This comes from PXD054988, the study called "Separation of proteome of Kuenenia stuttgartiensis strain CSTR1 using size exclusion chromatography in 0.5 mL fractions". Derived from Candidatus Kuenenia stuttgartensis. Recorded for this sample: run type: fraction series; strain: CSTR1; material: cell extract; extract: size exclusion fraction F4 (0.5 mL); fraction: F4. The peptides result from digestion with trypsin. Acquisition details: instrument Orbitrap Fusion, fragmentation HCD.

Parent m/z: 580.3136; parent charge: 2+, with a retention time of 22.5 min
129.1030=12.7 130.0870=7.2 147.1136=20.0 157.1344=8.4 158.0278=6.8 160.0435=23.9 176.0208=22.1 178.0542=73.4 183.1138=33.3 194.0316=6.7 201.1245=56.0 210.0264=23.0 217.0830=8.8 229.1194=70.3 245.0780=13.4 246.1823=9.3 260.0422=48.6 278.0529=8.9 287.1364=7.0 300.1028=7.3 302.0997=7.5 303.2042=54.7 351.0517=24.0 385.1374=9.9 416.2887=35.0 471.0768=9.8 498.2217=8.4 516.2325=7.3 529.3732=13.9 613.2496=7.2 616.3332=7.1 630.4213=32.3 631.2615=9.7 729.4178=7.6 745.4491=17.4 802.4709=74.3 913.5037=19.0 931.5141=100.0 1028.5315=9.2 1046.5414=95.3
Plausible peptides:
1) LDEGDTLIGVK	0.99
Modifications: none
Chemical formula: C50H86N12O19
Matched intensity: 66%
Backbone bonds with an ion: 10 of 10
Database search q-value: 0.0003
Neutral mass: 1158.613 Da
Cleavage: one end was not made by the enzyme
Stretches of unproven order: none
Identified fragments:
y1-H2O+	129.1030
y1-NH3+	130.0870
y1+	147.1136
a2+	201.1245
int DT	217.0830
b2+	229.1194
int DE	245.0780
y2+	246.1823
int DEG	302.0997
y3+	303.2042
y4+	416.2887
y5+	529.3732
b6-H2O+	613.2496
y6+	630.4213
b6+	631.2615
y7+	745.4491
y8+	802.4709
y9-H2O+	913.5037
y9+	931.5141
y10-H2O+	1028.5315
y10+	1046.5414